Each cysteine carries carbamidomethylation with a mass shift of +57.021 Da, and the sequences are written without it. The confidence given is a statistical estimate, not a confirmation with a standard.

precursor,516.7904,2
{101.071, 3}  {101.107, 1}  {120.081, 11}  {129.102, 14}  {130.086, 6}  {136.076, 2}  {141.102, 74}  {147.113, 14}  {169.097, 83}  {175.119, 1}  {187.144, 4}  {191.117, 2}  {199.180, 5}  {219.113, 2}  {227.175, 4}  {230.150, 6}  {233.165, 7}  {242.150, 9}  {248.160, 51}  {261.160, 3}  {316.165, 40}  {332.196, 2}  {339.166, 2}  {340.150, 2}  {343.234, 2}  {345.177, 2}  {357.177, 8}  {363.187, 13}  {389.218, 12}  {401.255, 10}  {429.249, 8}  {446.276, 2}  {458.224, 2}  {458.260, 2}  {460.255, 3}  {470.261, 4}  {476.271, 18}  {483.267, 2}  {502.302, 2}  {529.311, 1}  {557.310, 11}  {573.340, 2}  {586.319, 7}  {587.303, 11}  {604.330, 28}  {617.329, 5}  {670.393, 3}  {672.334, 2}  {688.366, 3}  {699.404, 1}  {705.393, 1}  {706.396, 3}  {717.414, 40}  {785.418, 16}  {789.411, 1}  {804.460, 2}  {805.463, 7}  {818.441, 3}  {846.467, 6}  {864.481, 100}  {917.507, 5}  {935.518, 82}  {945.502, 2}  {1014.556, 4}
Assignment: PAFIQLDTK (confidence 99%)
PTMs: none
Precursor error: +1.1 ppm
Bond coverage: 8 of 8
Neutral mass: 1031.566 Da
Residues whose order the peaks leave open: none
Peak assignments: 101.071 is immonium Q, 101.107 is immonium K, 120.081 is immonium F, 129.102 is y1-H2O, 130.086 is y1-NH3, 141.102 is a2, 147.113 is y1, 169.097 is b2, 191.117 is internal AF-CO, 219.113 is internal AF, 230.150 is y2-H2O, 233.165 is internal FI-CO, 242.150 is internal IQ, 248.160 is y2, 261.160 is internal FI, 316.165 is b3, 332.196 is internal AFI, 345.177 is y3-H2O, 357.177 is internal QLD, 363.187 is y3, 389.218 is internal FIQ, 401.255 is a4, 429.249 is b4, 458.224 is internal QLDT, 458.260 is y4-H2O, 460.255 is internal AFIQ, 470.261 is internal IQLD, 476.271 is y4, 502.302 is internal FIQL, 529.311 is a5, 557.310 is b5, 586.319 is y5-H2O, 587.303 is y5-NH3, 604.330 is y5, 670.393 is b6, 699.404 is y6-H2O, 717.414 is y6, 785.418 is b7, 846.467 is y7-H2O, 864.481 is y7, 917.507 is y8-H2O, 935.518 is y8

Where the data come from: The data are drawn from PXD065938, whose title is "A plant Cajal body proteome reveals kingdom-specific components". This one is from Nicotiana benthamiana. The sample: material: leaf nuclear fractions and isolated Cajal bodies; extract: fluorescence-activated sorted nuclei and particles, crosslink reversed; method: label-free, Orbitrap Exploris 480, top20 HCD; pooled peak list. Digestion of the proteins employed trypsin. Processing: isotope clusters collapsed and converted to charge 1; other peaks left as measured.